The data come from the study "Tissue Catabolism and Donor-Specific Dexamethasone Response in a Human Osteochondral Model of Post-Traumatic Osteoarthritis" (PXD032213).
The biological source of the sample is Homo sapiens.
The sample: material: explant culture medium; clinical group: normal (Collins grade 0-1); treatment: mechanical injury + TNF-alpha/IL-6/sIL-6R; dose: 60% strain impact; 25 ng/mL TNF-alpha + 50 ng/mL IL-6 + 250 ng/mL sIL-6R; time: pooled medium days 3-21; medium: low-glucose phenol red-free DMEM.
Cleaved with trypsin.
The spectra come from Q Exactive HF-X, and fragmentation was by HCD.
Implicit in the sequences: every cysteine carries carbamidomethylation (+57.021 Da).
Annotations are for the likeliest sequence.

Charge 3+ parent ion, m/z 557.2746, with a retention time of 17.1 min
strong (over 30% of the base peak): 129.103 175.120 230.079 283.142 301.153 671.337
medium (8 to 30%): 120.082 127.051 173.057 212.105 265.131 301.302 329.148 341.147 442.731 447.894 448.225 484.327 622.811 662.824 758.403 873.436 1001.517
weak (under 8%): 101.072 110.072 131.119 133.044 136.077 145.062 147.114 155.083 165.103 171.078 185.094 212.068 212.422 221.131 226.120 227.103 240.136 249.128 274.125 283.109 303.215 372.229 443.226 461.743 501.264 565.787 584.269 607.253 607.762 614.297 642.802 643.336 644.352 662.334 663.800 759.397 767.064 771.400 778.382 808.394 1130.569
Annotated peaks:
  133.044 immonium C(cam)
  145.062 a_2
  173.057 b_2
  175.120 y_1
  212.068 b_3-H2O
  212.105 internal-PN
  230.079 b_3
  301.153 a_4
  329.148 b_4
  341.147 internal-PNE
  484.327 y_4
  501.264 y_8 2+
  565.787 y_9 2+
  584.269 internal-PNEKD
  614.297 y_10-NH3 2+
  622.811 y_10 2+
  644.352 y_5
  662.334 y_11-H2O 2+
  662.824 y_11-NH3 2+
  671.337 y_11 2+
  758.403 y_6
  873.436 y_7
  1001.517 y_8
  1130.569 y_9
Candidates, best first:
1. GDGVPNEKDNCPLVR [0.99]
Mods: only the fixed ones
Molecular formula: C68H112N22O25S
Explained intensity: 54%
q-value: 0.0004
From protein: Cartilage oligomeric matrix protein (COMP, P49747)
Neutral mass: 1668.802 Da
Stretches of unproven order: G1-D2, P12-V14